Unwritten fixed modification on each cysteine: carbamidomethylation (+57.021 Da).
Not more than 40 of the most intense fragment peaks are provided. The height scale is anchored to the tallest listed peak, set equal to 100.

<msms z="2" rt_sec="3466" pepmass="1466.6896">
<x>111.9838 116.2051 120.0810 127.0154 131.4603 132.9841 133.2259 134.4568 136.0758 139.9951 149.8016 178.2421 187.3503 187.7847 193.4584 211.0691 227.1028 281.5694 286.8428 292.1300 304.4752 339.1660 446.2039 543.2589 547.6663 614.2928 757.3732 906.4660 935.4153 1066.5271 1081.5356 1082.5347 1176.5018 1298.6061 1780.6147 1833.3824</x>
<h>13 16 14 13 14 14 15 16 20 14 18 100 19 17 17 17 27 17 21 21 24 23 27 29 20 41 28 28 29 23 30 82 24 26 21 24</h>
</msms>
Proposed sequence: YGATAISVPTDFTYFGGYDEFVQEVR
Posterior probability: 60%
Neutral mass: 2931.365 Da
Assigned peaks:
y7	906.4660
b5-H2O	446.2039
y11	1298.6061
b3	292.1300
Y immonium	136.0758
F immonium	120.0810

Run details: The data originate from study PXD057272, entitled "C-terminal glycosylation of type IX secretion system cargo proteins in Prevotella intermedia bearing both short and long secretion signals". The origin of the sample is Prevotella intermedia ATCC 25611 = DSM 20706. Experimental condition: strain: ATCC 25611; medium: brain-heart infusion and tryptic soy broth with hemin, vitamin K and cysteine; time: 24 h growth. The protein sample was treated with trypsin for digestion. The instrument in this experiment was Orbitrap Fusion Lumos.